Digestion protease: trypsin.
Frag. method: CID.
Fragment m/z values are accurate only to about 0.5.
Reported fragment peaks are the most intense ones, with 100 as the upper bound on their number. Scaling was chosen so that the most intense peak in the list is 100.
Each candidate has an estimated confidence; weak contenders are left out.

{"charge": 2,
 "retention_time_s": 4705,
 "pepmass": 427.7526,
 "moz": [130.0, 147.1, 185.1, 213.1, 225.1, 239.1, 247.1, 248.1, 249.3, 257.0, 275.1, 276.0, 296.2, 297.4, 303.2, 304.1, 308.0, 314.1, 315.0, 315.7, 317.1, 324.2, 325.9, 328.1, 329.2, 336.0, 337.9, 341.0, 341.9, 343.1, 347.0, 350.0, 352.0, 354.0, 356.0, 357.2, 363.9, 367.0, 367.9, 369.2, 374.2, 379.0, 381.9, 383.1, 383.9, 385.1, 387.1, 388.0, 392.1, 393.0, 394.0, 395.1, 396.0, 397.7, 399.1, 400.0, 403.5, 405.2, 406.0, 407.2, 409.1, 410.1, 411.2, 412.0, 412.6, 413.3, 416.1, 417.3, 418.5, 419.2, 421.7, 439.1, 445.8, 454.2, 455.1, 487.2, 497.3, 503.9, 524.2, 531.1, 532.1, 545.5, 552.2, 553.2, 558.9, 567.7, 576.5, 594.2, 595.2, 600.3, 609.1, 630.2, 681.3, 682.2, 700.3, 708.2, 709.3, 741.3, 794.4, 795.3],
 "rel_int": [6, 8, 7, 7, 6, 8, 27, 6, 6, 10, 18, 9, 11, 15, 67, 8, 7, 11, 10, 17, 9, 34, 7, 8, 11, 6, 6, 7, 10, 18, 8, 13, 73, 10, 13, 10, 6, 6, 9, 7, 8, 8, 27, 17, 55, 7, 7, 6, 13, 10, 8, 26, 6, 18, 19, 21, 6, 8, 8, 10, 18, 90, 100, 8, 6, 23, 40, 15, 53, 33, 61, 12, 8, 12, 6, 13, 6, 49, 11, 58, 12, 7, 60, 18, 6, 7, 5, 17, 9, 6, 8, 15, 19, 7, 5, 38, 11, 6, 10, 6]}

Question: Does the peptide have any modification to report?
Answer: Yes. To report: cyclisation to pyroglutamate on the N-terminus.

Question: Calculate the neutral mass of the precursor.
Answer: Taking the proton mass 1.00728 off the m/z and then multiplying by 2 gives 853.491 Da.

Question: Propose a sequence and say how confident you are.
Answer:
- (pyro)-QLVDLGVK, almost certain, 98%

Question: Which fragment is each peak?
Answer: 130.0 y1-NH3, 147.1 y1, 225.1 b2, 296.2 a3, 303.2 y3, 315.7 y6++, 324.2 b3, 416.1 y4, 417.3 y4 iso1, 418.5 prec-H2O++, 439.1 b4, 531.1 y5, 532.1 y5 iso1, 552.2 b5, 553.2 b5 iso1, 609.1 b6, 630.2 y6, 708.2 b7, 709.3 b7 iso1

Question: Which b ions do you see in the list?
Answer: b2, b3, b4, b5, b6 and b7.